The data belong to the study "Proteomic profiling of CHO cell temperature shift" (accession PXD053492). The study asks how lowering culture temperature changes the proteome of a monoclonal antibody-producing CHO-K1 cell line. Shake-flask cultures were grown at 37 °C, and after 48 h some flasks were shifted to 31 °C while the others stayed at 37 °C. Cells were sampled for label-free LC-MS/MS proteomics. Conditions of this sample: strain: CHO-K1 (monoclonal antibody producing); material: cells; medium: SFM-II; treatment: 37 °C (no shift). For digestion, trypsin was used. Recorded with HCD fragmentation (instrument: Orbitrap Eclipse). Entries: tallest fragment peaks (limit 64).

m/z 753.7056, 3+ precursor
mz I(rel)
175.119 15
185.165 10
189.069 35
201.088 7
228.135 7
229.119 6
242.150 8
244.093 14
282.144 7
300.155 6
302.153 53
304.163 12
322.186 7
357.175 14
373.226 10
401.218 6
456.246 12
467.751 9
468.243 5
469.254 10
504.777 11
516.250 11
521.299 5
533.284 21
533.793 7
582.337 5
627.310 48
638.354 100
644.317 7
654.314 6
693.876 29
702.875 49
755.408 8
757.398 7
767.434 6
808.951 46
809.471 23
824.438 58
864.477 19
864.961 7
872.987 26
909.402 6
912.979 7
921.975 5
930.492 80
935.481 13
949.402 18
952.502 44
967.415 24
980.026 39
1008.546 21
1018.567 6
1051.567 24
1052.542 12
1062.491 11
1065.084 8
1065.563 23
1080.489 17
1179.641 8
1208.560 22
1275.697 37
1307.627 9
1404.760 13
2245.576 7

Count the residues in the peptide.
A total of 20 residues.

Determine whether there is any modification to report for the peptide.
Yes, it is modified: acetylation on the N-terminus.

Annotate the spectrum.
m/z 175.119: y1 +R
m/z 322.186: y2 +F
m/z 469.254: y3 +F
m/z 582.337: y4 +L
m/z 767.434: y6 +QG
m/z 824.438: y7 +G
m/z 952.502: y8 +Q
m/z 1051.567: y9 +V
m/z 1179.641: y10 +Q
m/z 201.088: b2 +[+42.0106]-AS
m/z 300.155: b3 +V
m/z 967.415: b9
m/z 1080.489: b10 +I
m/z 1208.560: b11 +Q
m/z 1307.627: b12 +V
m/z 654.314: b12^2
m/z 935.481: y8-NH3
m/z 468.243: y8-NH3^2
m/z 1275.697: y11-NH3
m/z 638.354: y11-NH3^2
m/z 282.144: b3-H2O
m/z 949.402: b9-H2O
m/z 1062.491: b10-H2O

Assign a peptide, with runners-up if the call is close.
  [+42.0106]-ASVDQHEGTIQVQGQGLFFR (confidence 99%)
Probable second peptide in the scan: MGLVDQLVEPLGPGVKPPEER, 3+, precursor 754.07. Ions: b2 189.069, b3 302.153, y2 304.163, b5 516.250, y5 627.310, y6 755.408, y9 1008.546, y10 1065.563